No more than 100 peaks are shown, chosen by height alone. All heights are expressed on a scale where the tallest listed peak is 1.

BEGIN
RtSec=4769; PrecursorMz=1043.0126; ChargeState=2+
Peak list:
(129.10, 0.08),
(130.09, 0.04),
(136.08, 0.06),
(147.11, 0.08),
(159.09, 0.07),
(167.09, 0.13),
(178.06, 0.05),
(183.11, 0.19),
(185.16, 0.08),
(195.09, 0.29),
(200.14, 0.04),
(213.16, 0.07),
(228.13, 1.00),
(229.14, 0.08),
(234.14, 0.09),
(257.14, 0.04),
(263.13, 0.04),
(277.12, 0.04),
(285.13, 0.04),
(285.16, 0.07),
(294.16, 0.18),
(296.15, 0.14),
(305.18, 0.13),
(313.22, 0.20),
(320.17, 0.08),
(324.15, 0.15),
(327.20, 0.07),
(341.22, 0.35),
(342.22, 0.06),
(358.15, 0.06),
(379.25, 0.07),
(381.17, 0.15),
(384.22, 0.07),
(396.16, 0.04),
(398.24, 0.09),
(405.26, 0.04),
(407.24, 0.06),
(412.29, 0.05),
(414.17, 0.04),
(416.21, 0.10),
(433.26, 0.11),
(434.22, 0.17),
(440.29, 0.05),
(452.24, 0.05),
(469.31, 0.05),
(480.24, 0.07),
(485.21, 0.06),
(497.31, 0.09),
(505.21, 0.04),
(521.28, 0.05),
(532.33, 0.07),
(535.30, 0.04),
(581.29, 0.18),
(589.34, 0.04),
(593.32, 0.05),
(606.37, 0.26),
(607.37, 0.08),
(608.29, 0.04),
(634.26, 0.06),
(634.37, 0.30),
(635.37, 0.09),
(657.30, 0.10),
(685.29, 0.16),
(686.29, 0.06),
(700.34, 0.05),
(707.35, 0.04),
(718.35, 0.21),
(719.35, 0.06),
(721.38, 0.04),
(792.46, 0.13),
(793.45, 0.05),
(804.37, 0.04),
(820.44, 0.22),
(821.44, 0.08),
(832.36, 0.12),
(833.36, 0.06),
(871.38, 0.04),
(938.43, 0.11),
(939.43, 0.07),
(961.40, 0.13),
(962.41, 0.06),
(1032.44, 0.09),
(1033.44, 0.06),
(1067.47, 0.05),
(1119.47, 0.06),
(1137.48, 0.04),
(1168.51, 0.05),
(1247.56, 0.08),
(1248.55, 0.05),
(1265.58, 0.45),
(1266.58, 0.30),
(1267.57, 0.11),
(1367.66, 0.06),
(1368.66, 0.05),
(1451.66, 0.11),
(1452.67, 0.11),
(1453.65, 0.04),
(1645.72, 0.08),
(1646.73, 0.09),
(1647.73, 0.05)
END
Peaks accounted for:
147.11,y1
234.14,y2
305.18,y3
434.22,y4
581.29,y5
718.35,y6
938.43,y8
1067.47,y9
1168.51,y10
1265.58,y11
1451.66,y12
228.13,b3
341.22,b4
440.29,b5
497.31,b6
634.37,b7
820.44,b8
1367.66,b13
129.10,y1-H2O
130.09,y1-NH3
416.21,y4-H2O
700.34,y6-H2O
1247.56,y11-H2O
200.14,a3
313.22,a4
412.29,a5
469.31,a6
606.37,a7
167.09,GH-CO internal
185.16,VI-CO internal
195.09,GH internal
213.16,VI internal
277.12,FE internal
294.16,VGH internal
296.15,HW-CO internal
324.15,HW internal
358.15,GYH internal
381.17,GHW internal
407.24,IVGH internal
480.24,VGHW internal
485.21,HFEA internal
685.29,PTEGYH internal
136.08,imm(Y)
159.09,imm(W)
229.14,b3 M+1
342.22,b4 M+1
607.37,a7 M+1
635.37,b7 M+1
686.29,PTEGYH internal M+1
719.35,y6 M+1
821.44,b8 M+1
939.43,y8 M+1
1248.55,y11-H2O M+1
1266.58,y11 M+1
1368.66,b13 M+1
1452.67,y12 M+1
Best candidate: GAVIVGHWPTEGYHFEASK, 99%
PTMs: none
Elemental formula: C97H137N25O27
Calculated monoisotopic mass: 2084.0116 Da
Error: -0.4 ppm
Matched intensity: 72%
Protein: Flavodoxin (fldA, B4EV75)
Taxon: Proteus mirabilis
Stretches of unproven order: G1-V3, G12-Y13

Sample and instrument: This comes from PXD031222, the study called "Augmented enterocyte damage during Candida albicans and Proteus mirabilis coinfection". The study's record names Candida albicans and Proteus mirabilis HI4320. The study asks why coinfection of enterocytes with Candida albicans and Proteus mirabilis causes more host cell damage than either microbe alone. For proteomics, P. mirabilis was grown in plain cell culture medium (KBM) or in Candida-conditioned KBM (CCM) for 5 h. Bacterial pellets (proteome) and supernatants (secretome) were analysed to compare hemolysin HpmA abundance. Conditions of this sample: strain: HI4320; medium: KBM cell culture medium; treatment: none (unconditioned medium); time: 5 h. Digest: trypsin. Measured on Q Exactive HF.